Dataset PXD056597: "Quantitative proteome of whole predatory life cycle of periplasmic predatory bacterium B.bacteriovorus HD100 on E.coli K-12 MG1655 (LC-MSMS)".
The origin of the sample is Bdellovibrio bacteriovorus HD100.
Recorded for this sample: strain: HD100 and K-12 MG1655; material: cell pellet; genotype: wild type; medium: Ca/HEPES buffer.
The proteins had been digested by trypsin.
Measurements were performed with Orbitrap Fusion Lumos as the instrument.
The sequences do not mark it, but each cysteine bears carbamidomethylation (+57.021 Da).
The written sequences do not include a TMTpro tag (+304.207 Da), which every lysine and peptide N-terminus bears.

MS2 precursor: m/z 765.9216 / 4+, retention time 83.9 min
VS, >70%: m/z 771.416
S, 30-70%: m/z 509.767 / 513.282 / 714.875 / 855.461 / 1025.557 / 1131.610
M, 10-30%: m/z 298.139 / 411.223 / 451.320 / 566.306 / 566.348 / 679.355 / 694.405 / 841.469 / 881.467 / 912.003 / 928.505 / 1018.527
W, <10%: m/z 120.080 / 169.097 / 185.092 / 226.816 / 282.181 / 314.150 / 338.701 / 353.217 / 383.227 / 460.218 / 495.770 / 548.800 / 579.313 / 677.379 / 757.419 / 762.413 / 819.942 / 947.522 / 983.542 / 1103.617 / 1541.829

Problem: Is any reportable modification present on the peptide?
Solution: None to report.

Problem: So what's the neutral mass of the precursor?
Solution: 3059.657 Da, i.e. (m/z − 1.00728) × 4.

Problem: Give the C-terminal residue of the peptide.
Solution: The residue is lysine (K).

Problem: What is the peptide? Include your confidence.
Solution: {"LNGYEHIPEALPALAAAPSFQDK": "99%"}

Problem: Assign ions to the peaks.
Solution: 451.320: y1+, 566.348: y2+, 694.405: y3+, 841.469: y4+, 928.505: y5+, 1025.557: y6+, 513.282: y6++, 548.800: y7++, 881.467: b5+, 1018.527: b6+, 509.767: b6++, 1131.610: b7+, 566.306: b7++, 679.355: b9++, 714.875: b10++, 1541.829: b11+, 771.416: b11++, 819.942: b12++, 855.461: b13++, 912.003: b14++, 947.522: b15++, 677.379: y3-NH3+, 338.701: y3-H2O++, 762.413: b11-H2O++, 1103.617: a7+, 169.097: int(PA), 185.092: int(PS), 282.181: int(ALP), 298.139: int(PEA), 353.217: int(ALPA), 411.223: int(IPEA), 460.218: int(PSFQ), 579.313: int(PEALPA), 120.080: imm. F

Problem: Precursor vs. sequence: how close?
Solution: The theoretical m/z is 765.9217, which gives an error of -0.1 ppm.